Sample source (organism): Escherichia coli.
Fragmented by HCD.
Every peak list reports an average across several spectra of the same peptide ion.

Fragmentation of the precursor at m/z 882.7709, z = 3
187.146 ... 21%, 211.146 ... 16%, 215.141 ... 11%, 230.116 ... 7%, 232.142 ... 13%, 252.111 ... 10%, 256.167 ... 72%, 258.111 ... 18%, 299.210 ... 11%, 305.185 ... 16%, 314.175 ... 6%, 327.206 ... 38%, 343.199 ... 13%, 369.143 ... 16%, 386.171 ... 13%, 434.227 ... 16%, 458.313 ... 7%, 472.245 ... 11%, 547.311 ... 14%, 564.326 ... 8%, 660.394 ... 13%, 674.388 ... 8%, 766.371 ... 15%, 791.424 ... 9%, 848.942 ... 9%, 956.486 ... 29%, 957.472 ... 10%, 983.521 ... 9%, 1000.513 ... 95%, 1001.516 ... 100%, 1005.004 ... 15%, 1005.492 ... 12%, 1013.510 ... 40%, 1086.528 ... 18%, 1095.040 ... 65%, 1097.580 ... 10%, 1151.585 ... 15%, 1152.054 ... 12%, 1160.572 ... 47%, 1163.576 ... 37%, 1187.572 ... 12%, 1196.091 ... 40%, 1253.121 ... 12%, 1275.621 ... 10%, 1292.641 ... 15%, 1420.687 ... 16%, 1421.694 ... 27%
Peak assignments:
  305.185 y3
  434.227 y4
  547.311 y5
  660.394 y6
  1097.580 y9
  791.424 y13^2+
  848.942 y14^2+
  956.486 y16^2+
  1013.510 y17^2+
  1095.040 y18^2+
  1160.572 y19^2+
  1196.091 y20^2+
  256.167 b3
  327.206 b4
  1005.004 y17-NH3^2+
  1086.528 y18-NH3^2+
  1152.054 y19-NH3^2+
  1187.572 y20-NH3^2+
  766.371 b14-H2O^2+
  299.210 a4
  252.111 int NH
  1005.492 y17-NH3^2+ M+1
Best candidate: AALAMYNSQDENIKNHWLLESAK - confident, 99%
Modifications: none | Molecular formula: C116H180N32O37S | Order not fixed by the main ion series: A1-L3, S8-Q9, E11-K14, N15-W17, S21-K23